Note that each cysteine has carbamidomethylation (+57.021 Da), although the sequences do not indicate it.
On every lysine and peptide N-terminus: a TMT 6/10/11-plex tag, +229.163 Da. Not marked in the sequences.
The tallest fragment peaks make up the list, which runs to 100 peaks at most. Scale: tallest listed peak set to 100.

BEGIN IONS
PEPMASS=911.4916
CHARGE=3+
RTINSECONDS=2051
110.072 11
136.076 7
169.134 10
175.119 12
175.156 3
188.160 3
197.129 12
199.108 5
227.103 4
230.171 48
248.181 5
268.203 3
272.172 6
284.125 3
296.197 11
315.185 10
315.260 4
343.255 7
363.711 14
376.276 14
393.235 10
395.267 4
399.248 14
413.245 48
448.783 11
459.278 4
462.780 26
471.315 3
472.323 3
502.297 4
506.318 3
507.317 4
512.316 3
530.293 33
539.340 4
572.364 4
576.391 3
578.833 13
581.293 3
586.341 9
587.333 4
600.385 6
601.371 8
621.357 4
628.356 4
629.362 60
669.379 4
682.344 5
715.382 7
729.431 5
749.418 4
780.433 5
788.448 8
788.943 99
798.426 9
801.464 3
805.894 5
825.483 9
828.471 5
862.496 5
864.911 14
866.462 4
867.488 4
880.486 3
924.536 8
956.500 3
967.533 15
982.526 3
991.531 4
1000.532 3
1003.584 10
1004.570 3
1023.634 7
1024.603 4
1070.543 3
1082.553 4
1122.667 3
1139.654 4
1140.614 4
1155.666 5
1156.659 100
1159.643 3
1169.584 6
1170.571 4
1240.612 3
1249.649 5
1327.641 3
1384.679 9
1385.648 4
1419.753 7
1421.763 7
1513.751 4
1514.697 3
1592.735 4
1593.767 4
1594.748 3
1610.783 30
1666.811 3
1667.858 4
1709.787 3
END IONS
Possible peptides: {"YHVPVVVVPEGSASDTHEQAILR": "almost certain, 99%"}
Elemental formula: C119[13C]4H195N32[15N]O37
Precursor error: +1.2 ppm
Bond coverage: 19 of 22
Protein match: Dolichyl-diphosphooligosaccharide--protein glycosyltransferase subunit 2 (RPN2, P04844)
Residues: 267-289
Protein's organism: Homo sapiens
Observed mass: 2731.453 Da
Residues the ladder does not order: T16-H17, A20-L22
What each peak is:
- y1, 175.119
- y4, 472.323
- y5, 600.385
- y6, 729.431
- y8, 967.533
- y9, 1082.553
- y10, 1169.584
- y11, 1240.612
- y12, 1327.641
- y13, 1384.679
- y14, 1513.751
- y15, 1610.783
- y15^2, 805.894
- b1, 393.235
- b2, 530.293
- b3, 629.362
- b3^2, 315.185
- b4^2, 363.711
- b5, 825.483
- b5^2, 413.245
- b6^2, 462.780
- b7, 1023.634
- b7^2, 512.316
- y15-NH3, 1593.767
- a2, 502.297
- a3, 601.371
- internal-PEG, 284.125
- internal-VPV, 296.197
- internal-VPVV, 395.267
- Imm-H, 110.072
- Imm-Y, 136.076
- cleaved tag, 230.171

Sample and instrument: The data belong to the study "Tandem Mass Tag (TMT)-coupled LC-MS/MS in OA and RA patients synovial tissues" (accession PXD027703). Sampled organism(s): Homo sapiens. Sample conditions: run type: fraction series; material: synovial tissue; mixed groups: rheumatoid arthritis pools and osteoarthritis pools; extract: high pH reversed-phase peptide fraction. Digest: trypsin. Fragmentation: HCD; instrument: Q Exactive.